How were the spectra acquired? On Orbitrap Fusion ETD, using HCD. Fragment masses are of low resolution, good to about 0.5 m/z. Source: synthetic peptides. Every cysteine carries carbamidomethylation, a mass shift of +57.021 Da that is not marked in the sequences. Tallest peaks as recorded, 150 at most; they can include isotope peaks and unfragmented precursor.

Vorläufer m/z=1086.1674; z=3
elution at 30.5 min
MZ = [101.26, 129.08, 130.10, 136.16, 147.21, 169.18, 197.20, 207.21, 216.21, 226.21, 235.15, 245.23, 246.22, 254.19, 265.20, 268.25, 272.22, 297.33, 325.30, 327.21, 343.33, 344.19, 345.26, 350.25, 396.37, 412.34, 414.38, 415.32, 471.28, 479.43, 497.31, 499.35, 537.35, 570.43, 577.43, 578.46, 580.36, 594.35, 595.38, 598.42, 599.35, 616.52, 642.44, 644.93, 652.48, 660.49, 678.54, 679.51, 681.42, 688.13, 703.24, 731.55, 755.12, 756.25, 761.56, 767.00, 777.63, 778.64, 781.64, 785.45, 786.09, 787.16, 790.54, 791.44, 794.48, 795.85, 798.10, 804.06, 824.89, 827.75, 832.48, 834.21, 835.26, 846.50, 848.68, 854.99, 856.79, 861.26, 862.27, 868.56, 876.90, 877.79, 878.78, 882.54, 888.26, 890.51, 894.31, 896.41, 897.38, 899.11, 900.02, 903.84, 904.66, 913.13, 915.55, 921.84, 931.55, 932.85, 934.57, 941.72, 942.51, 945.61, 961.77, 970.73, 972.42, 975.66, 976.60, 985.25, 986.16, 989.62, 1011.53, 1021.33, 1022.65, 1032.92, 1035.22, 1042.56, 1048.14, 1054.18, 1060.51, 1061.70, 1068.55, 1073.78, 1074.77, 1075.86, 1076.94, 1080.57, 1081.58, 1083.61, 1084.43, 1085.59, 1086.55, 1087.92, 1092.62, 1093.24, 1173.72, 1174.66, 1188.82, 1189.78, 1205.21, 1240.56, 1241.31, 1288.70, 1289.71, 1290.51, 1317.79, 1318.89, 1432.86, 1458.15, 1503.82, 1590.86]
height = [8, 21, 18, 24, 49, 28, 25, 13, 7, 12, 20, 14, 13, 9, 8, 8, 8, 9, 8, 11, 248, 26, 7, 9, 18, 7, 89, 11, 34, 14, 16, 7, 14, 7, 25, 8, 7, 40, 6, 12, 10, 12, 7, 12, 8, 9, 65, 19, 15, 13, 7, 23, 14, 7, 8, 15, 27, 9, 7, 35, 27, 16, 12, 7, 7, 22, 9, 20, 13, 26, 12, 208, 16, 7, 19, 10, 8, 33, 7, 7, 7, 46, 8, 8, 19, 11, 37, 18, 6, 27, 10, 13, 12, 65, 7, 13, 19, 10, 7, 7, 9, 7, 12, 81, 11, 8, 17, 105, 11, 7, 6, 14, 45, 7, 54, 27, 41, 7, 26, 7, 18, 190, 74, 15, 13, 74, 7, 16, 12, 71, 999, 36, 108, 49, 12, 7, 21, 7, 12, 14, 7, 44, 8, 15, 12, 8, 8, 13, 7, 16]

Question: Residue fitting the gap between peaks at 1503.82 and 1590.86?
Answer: Observed difference: 87.04. Matching residue: serine (S). Residue mass: 87.03.

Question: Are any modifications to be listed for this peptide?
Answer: The answer is no.

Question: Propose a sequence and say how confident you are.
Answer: DTQSEDRVELDSQSPHDEDPQAVTYAPVK (confidence 99%)

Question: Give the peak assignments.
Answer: y3 343.33, y15++ 834.21, y10 1073.78, b19++ 1092.62, y18++ 985.25, y4 414.38, b17++ 970.73, prec-H2O+++ 1080.57, y10 M+1 1074.77, y6 678.54, b16++ 913.13, b18++ 1035.22, y1 147.21, y16++ 877.79, b11 1288.70, y28+++ 1048.14, y14++ 785.45, y23+++ 861.26, y7 777.63, b22+++ 827.75, b9 1060.51, y5 577.43, imm Y 136.16, b14++ 795.85, y11 1188.82, b21+++ 804.06, y6 M+1 679.51, y8 848.68, b8 931.55, y4-H2O 396.37, y9 976.60, b14 1590.86, y12 1317.79, b10 1173.72, b7 832.48, y4 M+1 415.32, b3-H2O 327.21, y6-H2O 660.49, y7 M+1 778.64, y3-H2O 325.30, y12 M+1 1318.89, y13 1432.86, y5 M+1 578.46, b11 M+1 1289.71, b10 M+1 1174.66, b9 M+1 1061.70, y11 M+1 1189.78, b13 1503.82